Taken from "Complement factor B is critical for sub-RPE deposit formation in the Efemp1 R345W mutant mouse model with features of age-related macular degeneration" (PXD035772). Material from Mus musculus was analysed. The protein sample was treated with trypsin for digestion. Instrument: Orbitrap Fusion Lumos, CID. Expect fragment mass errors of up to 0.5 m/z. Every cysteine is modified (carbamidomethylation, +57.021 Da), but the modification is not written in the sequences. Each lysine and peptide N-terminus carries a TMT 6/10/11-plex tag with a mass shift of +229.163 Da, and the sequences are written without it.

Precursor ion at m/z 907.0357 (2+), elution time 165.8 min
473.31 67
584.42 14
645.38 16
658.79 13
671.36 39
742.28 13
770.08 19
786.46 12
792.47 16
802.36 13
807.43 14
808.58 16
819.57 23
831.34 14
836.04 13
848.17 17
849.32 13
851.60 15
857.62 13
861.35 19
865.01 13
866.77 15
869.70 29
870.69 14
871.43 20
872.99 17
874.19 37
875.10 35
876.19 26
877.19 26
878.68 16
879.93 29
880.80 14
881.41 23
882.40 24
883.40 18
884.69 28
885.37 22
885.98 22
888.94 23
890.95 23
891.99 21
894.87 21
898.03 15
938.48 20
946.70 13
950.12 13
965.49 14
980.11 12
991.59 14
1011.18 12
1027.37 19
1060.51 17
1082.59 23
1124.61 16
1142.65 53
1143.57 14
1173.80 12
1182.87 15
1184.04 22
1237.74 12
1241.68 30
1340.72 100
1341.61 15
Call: LLQSPCVDVVPK
Confidence: secure, 99%
Molecular formula: C76[13C]8H143N17[15N]2O22S; Intensity explained: 29%; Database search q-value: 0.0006; Protein match: Sodium-coupled neutral amino acid transporter 7 (Slc38a7, Q8BWH0); Protein's organism: Mus musculus; Measured neutral mass: 1812.057 Da; Order taken from the database: L1-Q3, P5-C6, D8-V9, P11-K12
Annotated peaks:
y2 473.31
b3 584.42
y4 or b4 671.36
y5 786.46
y6 885.37
parent-H2O^2 898.03
b8-H2O or y8-H2O 1124.61
y8 1142.65
y8 isotope 1143.57
b9 1241.68
b10 1340.72
b10 isotope 1341.61